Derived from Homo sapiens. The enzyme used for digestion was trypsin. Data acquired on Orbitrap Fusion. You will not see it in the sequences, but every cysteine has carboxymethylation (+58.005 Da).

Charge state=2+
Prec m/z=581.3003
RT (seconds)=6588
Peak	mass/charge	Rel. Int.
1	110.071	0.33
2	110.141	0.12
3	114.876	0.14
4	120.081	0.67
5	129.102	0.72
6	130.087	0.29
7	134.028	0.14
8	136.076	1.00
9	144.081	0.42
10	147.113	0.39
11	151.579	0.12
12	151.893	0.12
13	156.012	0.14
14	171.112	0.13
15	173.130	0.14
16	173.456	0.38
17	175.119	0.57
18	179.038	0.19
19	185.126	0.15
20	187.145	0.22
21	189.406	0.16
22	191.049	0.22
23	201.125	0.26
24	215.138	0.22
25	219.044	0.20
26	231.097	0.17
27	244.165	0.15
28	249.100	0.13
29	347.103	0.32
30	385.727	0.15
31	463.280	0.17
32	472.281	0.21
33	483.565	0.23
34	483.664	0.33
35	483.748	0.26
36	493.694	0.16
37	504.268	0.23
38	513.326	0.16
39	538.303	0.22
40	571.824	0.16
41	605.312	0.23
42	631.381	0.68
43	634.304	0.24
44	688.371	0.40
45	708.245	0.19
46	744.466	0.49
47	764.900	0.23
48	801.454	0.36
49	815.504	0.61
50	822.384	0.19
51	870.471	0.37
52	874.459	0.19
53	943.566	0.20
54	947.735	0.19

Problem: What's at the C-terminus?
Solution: Arginine [R].

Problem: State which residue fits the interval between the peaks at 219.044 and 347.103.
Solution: Peak-to-peak difference 128.059; matches glutamine (Q), residue mass 128.059.

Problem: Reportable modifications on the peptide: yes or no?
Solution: Modifications to report: none.

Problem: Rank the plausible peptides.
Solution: GCQALTELLR
Estimated probability: 99%

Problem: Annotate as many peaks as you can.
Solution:
m/z 175.119: y_1+
m/z 191.049: a_2+
m/z 219.044: b_2+
m/z 347.103: b_3+
m/z 463.280: y_8-H2O++
m/z 472.281: y_8++
m/z 631.381: y_5+
m/z 744.466: y_6+
m/z 815.504: y_7+
m/z 943.566: y_8+